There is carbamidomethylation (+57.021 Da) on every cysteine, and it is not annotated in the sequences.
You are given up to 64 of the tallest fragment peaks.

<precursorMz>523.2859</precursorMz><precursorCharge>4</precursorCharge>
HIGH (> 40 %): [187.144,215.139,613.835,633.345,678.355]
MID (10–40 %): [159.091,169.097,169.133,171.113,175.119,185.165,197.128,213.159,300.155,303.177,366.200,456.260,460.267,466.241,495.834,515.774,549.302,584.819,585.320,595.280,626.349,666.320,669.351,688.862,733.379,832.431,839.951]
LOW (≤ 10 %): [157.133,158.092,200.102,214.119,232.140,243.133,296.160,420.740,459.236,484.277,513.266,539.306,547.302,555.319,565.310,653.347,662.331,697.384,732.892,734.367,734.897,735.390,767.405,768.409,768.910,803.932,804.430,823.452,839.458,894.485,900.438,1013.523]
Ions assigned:
ion	m/z
y1	175.119
y7^2	420.740
y8^2	456.260
y9^2	549.302
y10^2	584.819
y11^2	633.345
y13^2	732.892
y14^2	768.409
y15^2	803.932
y16^2	839.458
b2	171.113
b3	300.155
b5	484.277
b6	555.319
b7	626.349
b8	697.384
y1-17	158.092
y4-17	539.306
y5-17	653.347
y7-17	823.452
y8-17	894.485
y12-17^2	688.862
int AAA	214.119
immonium W	159.091
y10^2+i	585.320
y14^2+i	768.910
y15^2+i	804.430
Top candidate: AVEIAAAAQPAWAAVNPQRR - 0.99
PTMs: none; Elemental formula: C92H148N30O26; Calculated monoisotopic mass: 2089.1181 Da; Mass error: -1.7 ppm; Explained intensity: 38%; Bond coverage: 13 of 19; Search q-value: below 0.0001; Taxon: Ruegeria pomeroyi; Measured neutral mass: 2089.114 Da

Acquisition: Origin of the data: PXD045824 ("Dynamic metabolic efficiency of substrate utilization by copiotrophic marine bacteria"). Species listed for the study: Alteromonas macleodii and Ruegeria pomeroyi DSS-3. Recorded for this sample: strain: DSS-3; material: cells; medium: acetate. The protease used was trypsin. What were the spectra measured on? Orbitrap Fusion.